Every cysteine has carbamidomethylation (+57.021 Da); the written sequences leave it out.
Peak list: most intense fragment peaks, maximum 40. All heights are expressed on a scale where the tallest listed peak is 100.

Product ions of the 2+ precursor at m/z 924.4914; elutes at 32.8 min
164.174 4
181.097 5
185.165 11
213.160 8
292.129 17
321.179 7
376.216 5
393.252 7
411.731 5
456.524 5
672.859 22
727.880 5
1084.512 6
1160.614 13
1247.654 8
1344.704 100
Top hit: VIYQPSPDNSISLISSK
ID confidence: 90%
Mods: none | Elemental formula: C82H134N20O28 | From protein: Periplasmic oligopeptide-binding protein (oppA, A0A0D8FXN5) | Residues: 589-605 | Specificity: one end was not made by the enzyme
Ions assigned: 1344.704 (y13); 672.859 (y13++); 292.129 (internal-YQ); 1160.614 (y11); 185.165 (a2); 213.160 (b2); 1247.654 (y12); 321.179 (y3); 1084.512 (b10-NH3); 727.880 (y14-H2O++); 376.216 (b3)

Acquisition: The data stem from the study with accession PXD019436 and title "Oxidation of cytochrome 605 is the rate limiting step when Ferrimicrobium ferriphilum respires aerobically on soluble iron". Sampled organism(s): Ferrimicrobium acidiphilum DSM 19497. Conditions of this sample: strain: DSM 19497; material: cells. Digest: trypsin. Acquired on Orbitrap Fusion with HCD.